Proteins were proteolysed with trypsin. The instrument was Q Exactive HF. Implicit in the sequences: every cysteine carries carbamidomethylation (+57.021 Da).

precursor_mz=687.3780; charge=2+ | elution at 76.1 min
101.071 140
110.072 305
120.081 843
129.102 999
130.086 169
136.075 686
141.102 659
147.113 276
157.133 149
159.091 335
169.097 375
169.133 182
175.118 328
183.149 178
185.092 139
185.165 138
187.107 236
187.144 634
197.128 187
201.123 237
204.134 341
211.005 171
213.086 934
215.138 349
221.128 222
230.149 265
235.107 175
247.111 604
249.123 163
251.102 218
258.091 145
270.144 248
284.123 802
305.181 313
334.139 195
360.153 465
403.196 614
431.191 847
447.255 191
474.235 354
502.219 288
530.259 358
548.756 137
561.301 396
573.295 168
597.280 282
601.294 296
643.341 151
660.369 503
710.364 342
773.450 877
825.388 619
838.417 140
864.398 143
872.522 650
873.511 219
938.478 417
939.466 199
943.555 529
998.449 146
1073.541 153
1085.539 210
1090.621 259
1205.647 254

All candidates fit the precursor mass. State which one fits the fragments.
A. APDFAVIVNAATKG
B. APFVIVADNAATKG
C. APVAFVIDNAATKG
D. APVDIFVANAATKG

A (APDFAVIVNAATKG). Matched b and y ions by option: 14 for A, 6 for B, 6 for C and 7 for D.

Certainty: firm
Peak labels:
120.08 immonium F
141.10 a2+
169.10 b2+
187.11 y2-NH3+
204.13 y2+
284.12 b3+
305.18 y3+
334.14 internal DFA
360.15 internal PDF
403.20 a4+
431.19 b4+
447.26 y5+
530.26 internal PDFAV
561.30 y6+
601.29 b6+
643.34 y7-NH3+
660.37 y7+
773.45 y8+
872.52 y9+
943.56 y10+
1090.62 y11+
1205.65 y12+